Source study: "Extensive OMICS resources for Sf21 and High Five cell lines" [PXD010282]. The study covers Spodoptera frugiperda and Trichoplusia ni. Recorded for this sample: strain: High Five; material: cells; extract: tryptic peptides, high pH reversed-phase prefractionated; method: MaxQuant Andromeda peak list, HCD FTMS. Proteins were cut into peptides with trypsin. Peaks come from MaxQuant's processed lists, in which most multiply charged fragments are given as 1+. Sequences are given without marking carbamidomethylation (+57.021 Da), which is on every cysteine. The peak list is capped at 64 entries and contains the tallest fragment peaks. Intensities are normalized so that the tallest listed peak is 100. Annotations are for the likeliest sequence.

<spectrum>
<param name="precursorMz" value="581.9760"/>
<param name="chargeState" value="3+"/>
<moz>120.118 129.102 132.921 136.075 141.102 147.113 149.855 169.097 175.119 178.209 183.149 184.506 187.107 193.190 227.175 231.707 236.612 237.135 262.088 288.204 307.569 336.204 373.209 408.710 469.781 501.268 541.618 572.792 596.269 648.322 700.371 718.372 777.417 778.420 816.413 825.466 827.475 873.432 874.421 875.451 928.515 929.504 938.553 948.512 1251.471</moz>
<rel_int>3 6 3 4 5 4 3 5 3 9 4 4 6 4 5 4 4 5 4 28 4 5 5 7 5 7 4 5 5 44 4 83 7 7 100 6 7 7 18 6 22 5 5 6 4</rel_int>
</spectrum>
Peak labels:
147.113 y1
648.322 y6
816.413 y8
408.710 y8++
929.504 y9
718.372 b8
928.515 b10
129.102 y1-H2O
700.371 b8-H2O
141.102 int. PA-CO
169.097 int. PA
Top candidate: KSTSSGLGPLPAPTTSDK
Match confidence: 90%
Lower-ranked matches: none
Modified residues: none
Precursor error: +0.6 ppm
Matched intensity: 58%
Bond coverage: 5 of 17
Measured neutral mass: 1742.906 Da
Order not fixed by the main ion series: K1-G8, P11-A12, P13-D17